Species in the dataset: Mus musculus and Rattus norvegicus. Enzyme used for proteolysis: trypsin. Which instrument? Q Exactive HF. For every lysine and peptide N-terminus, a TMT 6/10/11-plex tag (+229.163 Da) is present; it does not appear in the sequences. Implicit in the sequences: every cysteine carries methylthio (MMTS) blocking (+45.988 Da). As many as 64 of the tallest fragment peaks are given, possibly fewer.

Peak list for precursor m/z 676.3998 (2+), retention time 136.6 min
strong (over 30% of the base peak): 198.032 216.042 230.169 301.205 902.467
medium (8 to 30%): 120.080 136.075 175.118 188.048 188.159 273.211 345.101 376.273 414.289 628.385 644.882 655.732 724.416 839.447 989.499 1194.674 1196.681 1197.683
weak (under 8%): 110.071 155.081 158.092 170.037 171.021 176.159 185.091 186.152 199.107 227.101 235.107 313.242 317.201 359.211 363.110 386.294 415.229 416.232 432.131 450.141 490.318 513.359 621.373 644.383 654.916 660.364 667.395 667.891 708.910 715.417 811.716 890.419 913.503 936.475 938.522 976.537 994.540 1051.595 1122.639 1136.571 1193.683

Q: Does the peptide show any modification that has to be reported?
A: No modification to report.

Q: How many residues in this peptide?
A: The peptide is 8 residues long.

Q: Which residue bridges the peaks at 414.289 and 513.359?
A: The spacing comes out at 99.070. That corresponds to valine (V), residue mass 99.068.

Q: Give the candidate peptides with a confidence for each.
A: ALVDSFNK
Chance of being right: 99%
Competing matches: nothing close

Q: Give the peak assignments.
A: 120.080 is imm(F) | 230.169 is tag ion | 273.211 is a1 | 301.205 is b1 | 376.273 is y1 | 386.294 is a2 | 414.289 is b2 | 490.318 is y2 | 513.359 is b3 | 628.385 is b4 | 667.395 is precursor-18^2 | 667.891 is precursor-17^2 | 715.417 is b5 | 724.416 is y4 | 839.447 is y5 | 938.522 is y6 | 976.537 is b7 | 1051.595 is y7

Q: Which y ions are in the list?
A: y1, y2, y4, y5, y6 and y7.

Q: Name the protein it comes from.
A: Protein disulfide isomerase Creld1 (Creld1, Q4V7F2, Rattus norvegicus), residues 51 to 58.

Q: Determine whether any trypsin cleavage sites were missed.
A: The peptide contains none.

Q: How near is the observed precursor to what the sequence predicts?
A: The calculated m/z is 676.4029, so the error is -4.6 ppm.